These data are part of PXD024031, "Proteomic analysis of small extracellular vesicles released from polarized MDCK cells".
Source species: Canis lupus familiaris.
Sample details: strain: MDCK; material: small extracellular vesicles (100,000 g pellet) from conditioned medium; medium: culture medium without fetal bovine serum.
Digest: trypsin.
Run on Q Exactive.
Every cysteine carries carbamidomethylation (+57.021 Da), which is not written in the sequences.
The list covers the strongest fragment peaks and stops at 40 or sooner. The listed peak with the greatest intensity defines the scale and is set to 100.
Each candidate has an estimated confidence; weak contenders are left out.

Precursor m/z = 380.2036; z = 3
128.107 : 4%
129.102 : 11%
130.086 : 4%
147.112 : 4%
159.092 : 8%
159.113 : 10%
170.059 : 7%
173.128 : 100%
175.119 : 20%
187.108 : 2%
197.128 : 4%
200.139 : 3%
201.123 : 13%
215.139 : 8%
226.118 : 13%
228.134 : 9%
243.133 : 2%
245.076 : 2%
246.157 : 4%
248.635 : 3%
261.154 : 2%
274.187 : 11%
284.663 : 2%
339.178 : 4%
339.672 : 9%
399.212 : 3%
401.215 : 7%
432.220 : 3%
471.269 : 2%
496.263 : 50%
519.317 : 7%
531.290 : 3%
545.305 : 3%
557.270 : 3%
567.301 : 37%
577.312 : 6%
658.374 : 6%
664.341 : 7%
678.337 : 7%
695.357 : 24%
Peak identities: 175.119 is y1 +R; 399.212 is y3 +SH; 496.263 is y4 +P; 248.635 is y4^2+; 567.301 is y5 +A; 695.357 is y6 +Q; 201.123 is b2 +SL; 678.337 is y6-17; 339.178 is y6-18^2+; 339.672 is y6-17^2+; 173.128 is a2; 159.113 is int(SV-28); 187.108 is int(SV); 200.139 is int(VQ-28); 228.134 is int(VQ)
Peptide call: SLGSVQAPSHR, probability 0.99
Mods: none | Molecular formula: C47H79N17O16 | Calculated monoisotopic mass: 1137.5891 Da | Mass error: -0.1 ppm | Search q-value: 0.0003 | Measured neutral mass: 1137.589 Da | Residues the ladder does not order: S1-L2, G3-V5, S9-H10